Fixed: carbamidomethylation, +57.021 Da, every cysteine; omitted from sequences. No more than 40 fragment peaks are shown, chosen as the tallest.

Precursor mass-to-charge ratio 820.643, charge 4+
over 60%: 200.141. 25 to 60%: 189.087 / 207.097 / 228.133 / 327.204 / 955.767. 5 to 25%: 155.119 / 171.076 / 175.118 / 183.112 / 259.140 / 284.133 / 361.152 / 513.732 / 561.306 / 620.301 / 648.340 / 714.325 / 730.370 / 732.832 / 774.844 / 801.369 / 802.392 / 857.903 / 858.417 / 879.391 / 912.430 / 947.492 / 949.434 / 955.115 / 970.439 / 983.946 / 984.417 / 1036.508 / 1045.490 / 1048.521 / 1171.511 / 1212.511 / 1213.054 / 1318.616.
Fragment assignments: [(207.10, "y2 +ST"), (802.39, "y7"), (1045.49, "y9 +NE"), (732.83, "y12 2+ +QQY"), (228.13, "b2 +NI"), (327.20, "b3 +V"), (801.37, "b14 2+"), (1036.51, "b18 2+"), (955.12, "b24 3+"), (189.09, "y2-H2O"), (1318.62, "y11-H2O"), (774.84, "y13-NH3 2+"), (200.14, "a2")]
Assignment: NIVITEHEVAQDDHLTQQYNEDRNPIST
Confidence: probable
Other possibilities: none
Elemental formula: C138H215N41O52; Monoisotopic mass: 3278.5440 Da; Explained intensity: 56%; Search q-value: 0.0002; Source protein: Semenogelin-2 (SEMG2, Q02383); Residues: 555-582; Organism: Homo sapiens; Observed mass: 3278.543 Da; Specificity: one end was not made by the enzyme

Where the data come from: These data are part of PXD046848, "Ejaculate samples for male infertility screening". Material from Homo sapiens was analysed. The sample: material: seminal plasma; clinical group: healthy normozoospermic fertile. Proteins were digested with trypsin. Data were collected on Q Exactive HF.